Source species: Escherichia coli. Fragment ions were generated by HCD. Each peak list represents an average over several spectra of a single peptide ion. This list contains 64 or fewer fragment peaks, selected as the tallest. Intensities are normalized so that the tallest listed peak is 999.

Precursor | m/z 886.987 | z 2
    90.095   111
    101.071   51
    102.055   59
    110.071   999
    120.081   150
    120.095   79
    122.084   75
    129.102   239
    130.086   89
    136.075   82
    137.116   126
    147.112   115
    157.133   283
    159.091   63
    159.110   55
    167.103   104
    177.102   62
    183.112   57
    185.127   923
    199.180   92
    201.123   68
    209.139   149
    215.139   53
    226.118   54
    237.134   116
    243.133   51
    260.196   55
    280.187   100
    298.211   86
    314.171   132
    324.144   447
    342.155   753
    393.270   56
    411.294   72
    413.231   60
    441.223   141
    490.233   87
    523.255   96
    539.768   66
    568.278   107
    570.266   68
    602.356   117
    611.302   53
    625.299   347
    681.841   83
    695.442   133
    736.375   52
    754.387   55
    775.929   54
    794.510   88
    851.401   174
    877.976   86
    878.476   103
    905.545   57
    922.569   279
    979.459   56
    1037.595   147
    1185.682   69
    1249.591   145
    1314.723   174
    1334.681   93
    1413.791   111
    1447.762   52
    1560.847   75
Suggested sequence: GFHVER[+10.0083]DQVGNILIR[+10.0083], 99%
Chemical formula: C65[13C]12H125N17[15N]8O22
Matched intensity: 70%
Cleavages seen: 12 of 14
Source protein: Cytosol non-specific dipeptidase (pepD, P15288)
Protein positions: 44-58
Taxon: Escherichia coli
Residues whose order the peaks leave open: G1-H3
Peak identities: 101.07 Q immonium, 102.06 E immonium, 110.07 H immonium, 120.08 F immonium, 177.10 a2+, 185.13 y1+, 209.14 int(HV-CO), 237.13 int(HV), 298.21 y2+, 324.14 b3-H2O+, 342.16 b3+, 411.29 y3+, 413.23 a4+, 441.22 b4+, 490.23 b8++, 539.77 b9++, 568.28 b10++, 570.27 b5+, 602.36 y10++, 625.30 b11++, 681.84 b12++, 695.44 y6+, 736.38 b6+, 775.93 y13-H2O++, 794.51 y7+, 851.40 b7+, 877.98 parent-H2O++, 878.48 parent-NH3++, 905.55 y8-NH3+, 922.57 y8+, 979.46 b8+, 1037.60 y9+, 1249.59 b11+, 1413.79 y12-H2O+